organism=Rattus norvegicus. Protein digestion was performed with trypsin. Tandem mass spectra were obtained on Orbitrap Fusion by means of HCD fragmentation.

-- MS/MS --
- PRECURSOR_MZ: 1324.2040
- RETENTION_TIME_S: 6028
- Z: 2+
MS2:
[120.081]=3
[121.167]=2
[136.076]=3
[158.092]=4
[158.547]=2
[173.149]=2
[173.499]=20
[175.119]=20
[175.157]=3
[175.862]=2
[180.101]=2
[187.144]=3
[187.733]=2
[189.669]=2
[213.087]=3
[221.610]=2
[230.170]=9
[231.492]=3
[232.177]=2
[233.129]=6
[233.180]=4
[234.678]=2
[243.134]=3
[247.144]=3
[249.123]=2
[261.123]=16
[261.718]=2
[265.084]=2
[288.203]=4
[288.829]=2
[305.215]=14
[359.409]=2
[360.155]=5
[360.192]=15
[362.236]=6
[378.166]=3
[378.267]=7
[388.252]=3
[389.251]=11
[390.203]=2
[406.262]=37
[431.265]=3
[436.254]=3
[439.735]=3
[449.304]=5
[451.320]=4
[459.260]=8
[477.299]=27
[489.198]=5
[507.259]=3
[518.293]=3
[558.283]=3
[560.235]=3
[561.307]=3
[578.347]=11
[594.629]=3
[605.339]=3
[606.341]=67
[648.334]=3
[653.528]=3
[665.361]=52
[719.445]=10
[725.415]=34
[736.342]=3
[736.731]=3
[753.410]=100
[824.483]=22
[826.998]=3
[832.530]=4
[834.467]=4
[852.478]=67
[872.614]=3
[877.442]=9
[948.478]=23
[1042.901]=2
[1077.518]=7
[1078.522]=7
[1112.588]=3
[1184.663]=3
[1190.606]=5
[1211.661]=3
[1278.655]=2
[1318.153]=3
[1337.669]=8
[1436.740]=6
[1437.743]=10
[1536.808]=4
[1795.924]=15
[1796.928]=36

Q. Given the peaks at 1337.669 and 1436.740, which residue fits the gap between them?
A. The spacing comes out at 99.071. That corresponds to valine (V), residue mass 99.068.

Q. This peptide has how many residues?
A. 20 residues long.

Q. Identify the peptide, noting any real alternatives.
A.
#1 [TMTpro]-TAEFVPYVVFIEAPDFETLR, near certain, 99%

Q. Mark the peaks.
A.
b4 753.41
b5 852.48
b3 606.34
y5 665.36
b1 406.26
a4 725.42
b2 477.30
y8 948.48
a5 824.48
y1 175.12
internal-PY 261.12
internal-VPY 360.19
y15 1795.92
cleaved tag 305.22
a3 578.35
y3 389.25
y7 877.44
y11 1337.67
internal-VPYV 459.26
y9 isotope 1078.52
y9 1077.52
a1 378.27
internal-PY-CO 233.13
y12 1436.74
y10 1190.61
internal-PDF 360.16
internal-PDFE 489.20
a2 449.30
y2 288.20
y1-NH3 158.09
b5-H2O 834.47
internal-FET 378.17
internal-FVPY 507.26
internal-FV 247.14
b7 1112.59
y4 518.29
imm. F 120.08
y5-NH3 648.33
internal-PD 213.09
internal-IE 243.13
imm. Y 136.08
b8 1211.66
internal-FIE 390.20

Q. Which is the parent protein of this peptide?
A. MAGUK p55 subfamily member 2 (Mpp2, D3ZAA9), residues 458 to 477.

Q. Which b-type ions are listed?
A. b1, b2, b3, b4, b5, b7 and b8.

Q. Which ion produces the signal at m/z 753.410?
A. The peak at m/z 753.410 belongs to b4, i.e. the first 4 residues (TAEF), charge 1+.